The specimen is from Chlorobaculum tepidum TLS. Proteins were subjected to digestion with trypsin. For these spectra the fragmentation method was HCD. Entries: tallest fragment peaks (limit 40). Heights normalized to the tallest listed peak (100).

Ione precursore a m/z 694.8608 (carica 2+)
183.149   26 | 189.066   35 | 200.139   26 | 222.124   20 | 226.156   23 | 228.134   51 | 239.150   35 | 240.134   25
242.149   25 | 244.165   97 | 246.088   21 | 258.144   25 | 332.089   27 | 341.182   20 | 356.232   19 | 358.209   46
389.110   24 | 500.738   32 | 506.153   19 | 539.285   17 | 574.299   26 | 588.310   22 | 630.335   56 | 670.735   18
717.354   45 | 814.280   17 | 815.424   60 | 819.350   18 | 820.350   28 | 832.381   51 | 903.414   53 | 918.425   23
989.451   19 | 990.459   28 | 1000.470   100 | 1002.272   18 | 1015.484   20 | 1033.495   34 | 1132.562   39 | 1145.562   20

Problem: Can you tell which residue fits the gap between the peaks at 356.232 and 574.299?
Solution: The residue mass of tryptophan (W) with dioxidation is 218.069, which matches the gap of 218.067.

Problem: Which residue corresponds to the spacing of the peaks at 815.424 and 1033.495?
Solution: They sit 218.071 apart, and that matches tryptophan (W) with dioxidation (residue mass 218.069).

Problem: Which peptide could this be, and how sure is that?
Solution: {"KQVW(diox)DASAINPK": 0.90}

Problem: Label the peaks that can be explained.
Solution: 226.16 (y(2)-H2O) | 239.15 (b(2)-H2O) | 240.13 (b(2)-NH3) | 244.17 (y(2)) | 341.18 (y(3)-NH3) | 356.23 (b(3)) | 358.21 (y(3)) | 574.30 (b(4)) | 815.42 (y(8)) | 918.43 (b(8)) | 1015.48 (y(9)-H2O) | 1033.50 (y(9)) | 1132.56 (y(10)) | 1145.56 (b(10))

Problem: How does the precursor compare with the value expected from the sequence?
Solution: The calculated m/z is 694.8621, so the error is -1.8 ppm.

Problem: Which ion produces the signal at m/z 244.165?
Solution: At m/z 244.165: y(2), corresponding to the last 2 residues (PK), charge 1+.